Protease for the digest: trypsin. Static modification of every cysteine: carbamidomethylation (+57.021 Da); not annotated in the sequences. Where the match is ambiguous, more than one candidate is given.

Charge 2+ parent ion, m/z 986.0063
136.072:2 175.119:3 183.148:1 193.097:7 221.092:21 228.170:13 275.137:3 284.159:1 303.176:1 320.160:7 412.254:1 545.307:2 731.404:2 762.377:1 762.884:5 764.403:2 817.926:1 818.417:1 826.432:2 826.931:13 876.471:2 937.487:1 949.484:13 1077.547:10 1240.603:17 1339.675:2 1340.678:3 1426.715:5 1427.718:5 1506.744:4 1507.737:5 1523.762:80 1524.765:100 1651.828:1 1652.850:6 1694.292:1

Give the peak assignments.
y1 at 175.119, a2 at 193.097, b2 at 221.092, internal VK at 228.170, internal PSV at 284.159, y2 at 303.176, b3 at 320.160, internal VKPS at 412.254, b5 at 545.307, b7 at 731.404, y13^2 at 762.377, y6 at 764.403, y14-NH3^2 at 817.926, y14^2 at 826.432, b8-H2O at 876.471, y8 at 949.484, y9 at 1077.547, y10 at 1240.603, y11 at 1339.675, y11 M+1 at 1340.678, y12 at 1426.715, y12 M+1 at 1427.718, y13-NH3 at 1506.744, y13-NH3 M+1 at 1507.737, y13 at 1523.762, y13 M+1 at 1524.765, y14 at 1651.828

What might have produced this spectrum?
GYVKPSVYQGQYNALQR
Certainty: 99%

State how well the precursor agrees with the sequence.
Calculated m/z 986.0078 implies an error of -1.5 ppm.

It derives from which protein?
NADP-dependent oxidoreductase domain-containing protein (SMACR_01143, A0A8S8ZTS8), residues 162 to 178.

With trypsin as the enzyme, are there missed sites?
None present.

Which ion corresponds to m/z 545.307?
For m/z 545.307, the assignment is b5: the first 5 residues (GYVKP), charge 1+.